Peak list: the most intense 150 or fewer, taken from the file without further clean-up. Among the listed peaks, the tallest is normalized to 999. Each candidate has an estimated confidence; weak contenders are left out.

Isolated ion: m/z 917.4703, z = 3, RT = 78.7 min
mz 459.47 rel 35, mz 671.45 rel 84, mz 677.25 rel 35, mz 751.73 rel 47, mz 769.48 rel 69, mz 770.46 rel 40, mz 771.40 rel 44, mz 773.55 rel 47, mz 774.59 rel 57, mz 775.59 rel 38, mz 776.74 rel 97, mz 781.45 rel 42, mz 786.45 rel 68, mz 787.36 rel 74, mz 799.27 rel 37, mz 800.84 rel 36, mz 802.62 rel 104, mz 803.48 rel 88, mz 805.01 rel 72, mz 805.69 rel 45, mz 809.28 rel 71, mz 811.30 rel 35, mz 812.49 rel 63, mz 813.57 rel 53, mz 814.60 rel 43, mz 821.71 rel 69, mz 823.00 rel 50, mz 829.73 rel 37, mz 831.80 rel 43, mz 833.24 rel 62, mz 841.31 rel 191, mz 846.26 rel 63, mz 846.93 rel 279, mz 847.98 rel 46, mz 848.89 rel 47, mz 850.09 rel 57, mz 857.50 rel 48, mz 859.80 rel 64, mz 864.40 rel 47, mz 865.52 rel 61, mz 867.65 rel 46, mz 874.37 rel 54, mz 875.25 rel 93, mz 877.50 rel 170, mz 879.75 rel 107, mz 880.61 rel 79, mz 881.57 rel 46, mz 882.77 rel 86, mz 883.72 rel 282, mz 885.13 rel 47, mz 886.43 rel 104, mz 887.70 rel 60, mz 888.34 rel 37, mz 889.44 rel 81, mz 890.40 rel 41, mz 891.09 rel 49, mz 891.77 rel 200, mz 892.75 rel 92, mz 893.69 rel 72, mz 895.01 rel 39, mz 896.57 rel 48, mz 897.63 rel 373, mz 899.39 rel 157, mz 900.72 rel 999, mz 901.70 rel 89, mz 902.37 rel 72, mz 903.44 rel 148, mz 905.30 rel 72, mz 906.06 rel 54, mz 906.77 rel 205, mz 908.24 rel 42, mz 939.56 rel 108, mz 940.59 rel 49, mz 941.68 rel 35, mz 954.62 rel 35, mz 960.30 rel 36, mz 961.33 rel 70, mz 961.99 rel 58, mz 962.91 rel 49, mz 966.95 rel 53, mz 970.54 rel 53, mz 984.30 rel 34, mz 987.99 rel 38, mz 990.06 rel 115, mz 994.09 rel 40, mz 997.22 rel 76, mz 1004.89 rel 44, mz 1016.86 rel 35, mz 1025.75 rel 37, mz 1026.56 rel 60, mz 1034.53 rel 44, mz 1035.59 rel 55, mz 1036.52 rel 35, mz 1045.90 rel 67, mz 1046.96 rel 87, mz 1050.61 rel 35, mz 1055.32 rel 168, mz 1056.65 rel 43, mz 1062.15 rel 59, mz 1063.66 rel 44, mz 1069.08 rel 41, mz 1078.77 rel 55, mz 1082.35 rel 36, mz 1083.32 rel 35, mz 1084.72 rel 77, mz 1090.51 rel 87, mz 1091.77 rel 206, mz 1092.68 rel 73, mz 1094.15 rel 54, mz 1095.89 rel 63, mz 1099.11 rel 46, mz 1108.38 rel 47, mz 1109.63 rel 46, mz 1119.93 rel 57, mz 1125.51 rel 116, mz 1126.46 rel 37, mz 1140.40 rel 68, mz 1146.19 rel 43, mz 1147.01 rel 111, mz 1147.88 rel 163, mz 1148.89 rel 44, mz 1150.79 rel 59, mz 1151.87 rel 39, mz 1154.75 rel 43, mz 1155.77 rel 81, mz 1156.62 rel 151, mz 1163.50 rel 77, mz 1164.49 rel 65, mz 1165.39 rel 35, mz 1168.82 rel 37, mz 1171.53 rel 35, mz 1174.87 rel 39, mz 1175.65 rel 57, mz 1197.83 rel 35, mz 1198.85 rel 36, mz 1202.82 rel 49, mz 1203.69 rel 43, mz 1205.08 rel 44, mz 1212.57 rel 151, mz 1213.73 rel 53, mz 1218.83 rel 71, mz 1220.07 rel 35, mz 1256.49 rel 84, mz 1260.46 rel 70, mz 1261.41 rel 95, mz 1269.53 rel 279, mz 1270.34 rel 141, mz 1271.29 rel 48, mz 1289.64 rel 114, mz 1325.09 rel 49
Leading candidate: NVNIQNFH[+57.0215]TSWKDGLGLC[+57.0215]ALIHR, probability 0.55; else NVNIQNFHTSWK[+57.0215]DGLGLC[+57.0215]ALIHR, probability 0.10; else NVNIQNFHTSWKD[+57.0215]GLGLC[+57.0215]ALIHR, probability 0.05
The doubt is over which residue is modified.
Peak annotations (top candidate):
mz,ion
897.63,b15-H2O^2+
1269.53,y21^2+
1091.77,y18^2+
906.77,b15^2+
1212.57,b10
1125.51,b9
939.56,y8
879.75,y22^3+
1155.77,y19^2+
769.48,y6
1213.73,b10 13C
940.59,y8 13C
770.46,y6 13C
1126.46,b9 13C

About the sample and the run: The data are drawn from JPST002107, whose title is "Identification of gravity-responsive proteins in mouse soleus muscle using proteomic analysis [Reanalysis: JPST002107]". The sample material stems from Mus musculus. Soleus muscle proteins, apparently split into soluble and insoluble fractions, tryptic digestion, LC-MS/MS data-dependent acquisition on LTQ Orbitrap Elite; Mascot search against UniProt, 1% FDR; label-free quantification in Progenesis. Sample details: strain: C57BL/6J; material: soleus muscle; treatment: hindlimb unloading. Protease: trypsin. Spectrometer: LTQ Orbitrap Elite. The fragment scans are low resolution (about ±0.5 m/z).